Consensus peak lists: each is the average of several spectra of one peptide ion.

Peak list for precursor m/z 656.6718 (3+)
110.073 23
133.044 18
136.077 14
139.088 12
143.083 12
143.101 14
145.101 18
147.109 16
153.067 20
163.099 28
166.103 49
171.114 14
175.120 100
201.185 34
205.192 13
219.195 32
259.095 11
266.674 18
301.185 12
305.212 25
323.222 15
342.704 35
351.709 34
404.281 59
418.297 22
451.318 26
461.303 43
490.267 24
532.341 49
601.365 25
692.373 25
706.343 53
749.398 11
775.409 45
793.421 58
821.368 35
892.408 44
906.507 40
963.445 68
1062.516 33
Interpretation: (itraq8)-VGAC(cam)TLVAADSETVDR - 99%
Theoretical neutral mass: 1966.9937 Da
Backbone bonds with an ion: 12 of 15
Source protein: Aspartate aminotransferase (aspC, P00509)
Organism: Escherichia coli
Identified fragments: 175.120 y1 | 963.445 y9 | 404.281 b1 | 793.421 b5 | 706.343 y6 | 532.341 b3 | 775.409 b5-H2O | 892.408 y8 | 461.303 b2 | 906.507 b6 | 821.368 y7 | 1062.516 y10 | 305.212 intact tag | 692.373 b4 | 490.267 y4 | 133.044 imm(C(cam)) | 171.114 int VA | 143.083 int AA

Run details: Species of origin: Escherichia coli. Which fragmentation method? HCD.